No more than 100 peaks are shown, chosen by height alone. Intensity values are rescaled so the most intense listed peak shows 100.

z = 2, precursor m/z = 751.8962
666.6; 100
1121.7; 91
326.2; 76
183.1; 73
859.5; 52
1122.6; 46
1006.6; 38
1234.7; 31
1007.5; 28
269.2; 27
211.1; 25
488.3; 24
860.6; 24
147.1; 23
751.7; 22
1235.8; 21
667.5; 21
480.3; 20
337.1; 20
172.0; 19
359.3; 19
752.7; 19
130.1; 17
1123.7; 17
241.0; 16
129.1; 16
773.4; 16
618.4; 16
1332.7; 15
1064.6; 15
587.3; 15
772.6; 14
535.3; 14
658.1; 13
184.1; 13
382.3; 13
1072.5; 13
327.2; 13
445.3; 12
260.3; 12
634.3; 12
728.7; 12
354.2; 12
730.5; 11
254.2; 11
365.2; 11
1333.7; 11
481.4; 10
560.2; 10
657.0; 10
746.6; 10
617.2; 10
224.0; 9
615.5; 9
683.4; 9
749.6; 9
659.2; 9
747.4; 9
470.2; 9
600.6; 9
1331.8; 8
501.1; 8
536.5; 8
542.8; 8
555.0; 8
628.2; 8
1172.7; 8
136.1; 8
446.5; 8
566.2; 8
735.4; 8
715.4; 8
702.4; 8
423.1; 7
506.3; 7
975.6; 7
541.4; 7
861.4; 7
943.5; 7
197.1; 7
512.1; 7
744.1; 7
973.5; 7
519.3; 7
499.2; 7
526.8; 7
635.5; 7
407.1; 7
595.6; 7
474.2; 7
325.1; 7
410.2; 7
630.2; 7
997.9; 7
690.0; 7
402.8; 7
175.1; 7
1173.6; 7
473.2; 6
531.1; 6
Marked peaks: 147.1: y1 +K, 260.3: y2 +I, 359.3: y3 +V, 488.3: y4 +E, 587.3: y5 +V, 772.6: y7 +NA, 859.5: y8 +S, 1006.6: y9 +F, 1121.7: y10 +D, 1234.7: y11 +L, 1331.8: y12 +P, 666.6: y12(2+), 172.0: b2 +GN, 269.2: b3 +P, 382.3: b4 +L, 129.1: y1-18, 130.1: y1-17, 365.2: b4-17, 354.2: a4, 860.6: y8 M+1, 1007.5: y9 M+1, 1122.6: y10 M+1, 1235.8: y11 M+1
Top candidate: GNPLDFSNAVEVIK
Assignment confidence: 0.99
Alternative assignments: nothing close
Elemental formula: C67H107N17O22
Calculated mass: 1501.7777 Da
Bonds covered: 11 of 13
Protein: Indolepyruvate oxidoreductase subunit IorA (Ccel_1389, B8I1E5)
Residues: 502-515
Species: Ruminiclostridium cellulolyticum
Precursor neutral mass: 1501.778 Da
Order not fixed by the main ion series: G1-N2, N8-A9

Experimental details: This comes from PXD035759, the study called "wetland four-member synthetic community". A four-species synthetic wetland community (cellulolytic fermenter, sulfate reducer, hydrogenotrophic and acetoclastic methanogens) was grown on cellulose for 7 days, with or without daily sulfate addition, to study cross-feeding and the response to sulfate intrusion. Sample conditions: organism: Ruminiclostridium cellulolyticum + Desulfovibrio vulgaris + Methanospirillum hungatei + Methanosaeta concilii; strain: H10 + Hildenborough + JF-1 + GP6; material: cells (quad-culture cell pellet); medium: modified VM medium with 10 g/L cellulose. Proteins were cut into peptides with trypsin. Spectra from LTQ Orbitrap Elite, fragmentation method HCD. Fragment tolerance: 0.5 m/z.